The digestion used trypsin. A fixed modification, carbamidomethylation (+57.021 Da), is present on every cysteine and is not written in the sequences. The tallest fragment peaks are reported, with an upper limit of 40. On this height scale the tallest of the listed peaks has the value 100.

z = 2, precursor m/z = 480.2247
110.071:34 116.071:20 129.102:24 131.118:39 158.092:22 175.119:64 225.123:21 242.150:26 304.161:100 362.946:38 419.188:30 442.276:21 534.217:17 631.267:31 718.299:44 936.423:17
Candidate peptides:
1) LQSPDDER - near certain, 99%
Calculated monoisotopic mass: 958.4356 Da
Neutral mass: 958.435 Da
Stretches of unproven order: L1-Q2
Ions assigned: {"y1-NH3": 158.092, "y1": 175.119, "b2-NH3": 225.123, "b2": 242.150, "y2": 304.161, "y3": 419.188, "y4": 534.217, "y5": 631.267, "y6": 718.299}